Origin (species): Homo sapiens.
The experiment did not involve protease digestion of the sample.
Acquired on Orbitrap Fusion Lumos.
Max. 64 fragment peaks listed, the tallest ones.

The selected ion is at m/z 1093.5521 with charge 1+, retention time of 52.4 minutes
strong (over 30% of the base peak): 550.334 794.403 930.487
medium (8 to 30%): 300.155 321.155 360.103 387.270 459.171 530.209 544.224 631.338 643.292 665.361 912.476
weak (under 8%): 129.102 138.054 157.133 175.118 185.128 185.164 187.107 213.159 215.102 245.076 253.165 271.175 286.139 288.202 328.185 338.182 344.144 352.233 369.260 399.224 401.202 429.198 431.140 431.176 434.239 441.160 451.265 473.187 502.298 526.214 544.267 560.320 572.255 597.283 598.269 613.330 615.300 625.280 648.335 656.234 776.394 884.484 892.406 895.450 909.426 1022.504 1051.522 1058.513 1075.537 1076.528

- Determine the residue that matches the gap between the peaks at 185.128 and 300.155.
  They sit 115.027 apart, and that matches aspartate (D) (residue mass 115.027).

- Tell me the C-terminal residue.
  Y, tyrosine.

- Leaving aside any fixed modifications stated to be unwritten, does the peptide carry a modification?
  The answer is no.

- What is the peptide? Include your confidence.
  AIDEDVLRY
Estimated probability: 0.99

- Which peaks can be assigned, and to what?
  794.403 y6, 550.334 y4, 360.103 int DED, 544.224 b5, 665.361 y5, 912.476 b8, 643.292 b6, 459.171 int DEDV, 300.155 b3, 451.265 y3, 615.300 a6, 245.076 int DE, 338.182 y2, 909.426 y7, 157.133 a2, 1076.528 p-NH3, 429.198 b4, 884.484 a8, 776.394 y6-H2O, 526.214 b5-H2O, 648.335 y5-NH3, 895.450 b8-NH3, 185.128 b2, 213.159 int VL, 344.144 int EDV, 625.280 b6-H2O, 892.406 y7-NH3, 473.187 int IDED, 185.164 int VL-CO, 1075.537 p-H2O, 215.102 int DV, 369.260 int VLR, 1022.504 y8, 187.107 int DV-CO, 328.185 int DVL, 401.202 a4

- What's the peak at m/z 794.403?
  The peak at m/z 794.403 is y6: the last 6 residues (EDVLRY), charge 1+.

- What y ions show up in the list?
  y2, y3, y4, y5, y6, y7 and y8.